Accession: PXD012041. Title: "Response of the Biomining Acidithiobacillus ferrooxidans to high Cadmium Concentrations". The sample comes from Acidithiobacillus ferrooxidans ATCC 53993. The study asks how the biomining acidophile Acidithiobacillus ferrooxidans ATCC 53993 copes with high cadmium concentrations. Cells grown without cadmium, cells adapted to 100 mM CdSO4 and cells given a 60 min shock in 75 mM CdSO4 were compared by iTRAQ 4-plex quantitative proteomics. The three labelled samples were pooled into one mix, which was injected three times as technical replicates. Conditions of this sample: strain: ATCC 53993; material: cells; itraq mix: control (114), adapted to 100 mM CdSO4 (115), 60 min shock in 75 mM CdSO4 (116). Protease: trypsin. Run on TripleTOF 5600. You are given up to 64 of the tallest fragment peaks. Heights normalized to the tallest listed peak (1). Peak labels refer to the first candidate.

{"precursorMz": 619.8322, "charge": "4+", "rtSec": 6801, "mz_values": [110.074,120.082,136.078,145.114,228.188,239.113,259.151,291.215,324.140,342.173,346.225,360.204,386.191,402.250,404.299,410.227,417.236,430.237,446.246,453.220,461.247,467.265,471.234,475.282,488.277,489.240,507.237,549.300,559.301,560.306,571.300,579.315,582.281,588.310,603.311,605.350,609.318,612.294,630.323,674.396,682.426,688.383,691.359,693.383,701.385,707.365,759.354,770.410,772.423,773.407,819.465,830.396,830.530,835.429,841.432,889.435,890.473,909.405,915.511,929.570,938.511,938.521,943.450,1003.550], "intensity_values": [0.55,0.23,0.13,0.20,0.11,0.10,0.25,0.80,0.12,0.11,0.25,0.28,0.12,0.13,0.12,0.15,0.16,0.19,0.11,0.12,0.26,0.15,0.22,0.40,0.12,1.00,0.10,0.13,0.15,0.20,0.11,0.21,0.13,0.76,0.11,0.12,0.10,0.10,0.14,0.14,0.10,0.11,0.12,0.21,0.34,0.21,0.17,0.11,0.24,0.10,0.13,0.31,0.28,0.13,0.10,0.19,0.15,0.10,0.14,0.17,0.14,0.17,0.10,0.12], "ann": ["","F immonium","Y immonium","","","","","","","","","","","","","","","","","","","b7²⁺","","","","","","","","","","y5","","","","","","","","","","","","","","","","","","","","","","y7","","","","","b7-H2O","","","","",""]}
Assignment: [iTRAQ4plex]-AK[iTRAQ4plex]AGESTYFAVEVQQSGLFR
Est. probability: 60%
Precursor neutral mass: 2475.300 Da